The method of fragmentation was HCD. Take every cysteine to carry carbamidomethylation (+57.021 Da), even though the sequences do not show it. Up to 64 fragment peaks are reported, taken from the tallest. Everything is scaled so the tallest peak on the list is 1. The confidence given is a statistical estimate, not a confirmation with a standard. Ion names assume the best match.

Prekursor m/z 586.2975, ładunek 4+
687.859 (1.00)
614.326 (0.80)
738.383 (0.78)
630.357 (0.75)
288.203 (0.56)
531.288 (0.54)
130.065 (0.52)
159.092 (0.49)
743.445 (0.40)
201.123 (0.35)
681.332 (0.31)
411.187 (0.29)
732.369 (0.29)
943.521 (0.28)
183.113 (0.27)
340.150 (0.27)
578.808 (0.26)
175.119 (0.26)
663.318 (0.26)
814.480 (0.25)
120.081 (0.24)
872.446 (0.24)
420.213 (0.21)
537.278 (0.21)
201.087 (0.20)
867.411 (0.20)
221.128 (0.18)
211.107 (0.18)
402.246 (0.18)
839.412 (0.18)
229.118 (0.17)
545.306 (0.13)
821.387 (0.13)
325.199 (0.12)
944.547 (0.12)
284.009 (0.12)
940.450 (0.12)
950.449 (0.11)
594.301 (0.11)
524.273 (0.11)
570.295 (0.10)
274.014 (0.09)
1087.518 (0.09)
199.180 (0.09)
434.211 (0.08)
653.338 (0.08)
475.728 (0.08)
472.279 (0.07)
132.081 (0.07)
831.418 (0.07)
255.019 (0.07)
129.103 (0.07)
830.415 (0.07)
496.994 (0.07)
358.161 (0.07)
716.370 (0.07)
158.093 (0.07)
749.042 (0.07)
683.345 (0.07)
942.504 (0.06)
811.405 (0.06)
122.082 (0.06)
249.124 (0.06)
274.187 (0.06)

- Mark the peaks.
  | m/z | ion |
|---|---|
| 687.86 | y11 2+ |
| 614.33 | y10 2+ |
| 738.38 | y12 2+ |
| 288.20 | y2 |
| 159.09 | immonium W |
| 681.33 | b7 |
| 578.81 | y9 2+ |
| 175.12 | y1 |
| 663.32 | b7-H2O |
| 120.08 | immonium F |
| 872.45 | y7 |
| 537.28 | b5 |
| 867.41 | b8 |
| 221.13 | internal TF-CO |
| 839.41 | a8 |
| 545.31 | y4 |
| 325.20 | b3 |
| 950.45 | b9-H2O |
| 594.30 | b6 |
| 570.30 | y9-NH3 2+ |
| 434.21 | b8 2+ |
| 653.34 | a7 |
| 475.73 | b9-H2O 2+ |
| 831.42 | y13 2+ |
| 158.09 | y1-NH3 |
| 749.04 | y19 3+ |
| 249.12 | internal TF |

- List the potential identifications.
  PARPDGSWTFAQRPTEQELR - very high, 99%

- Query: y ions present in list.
  y1, y2, y4, y7, y9, y10, y11, y12, y13 and y19.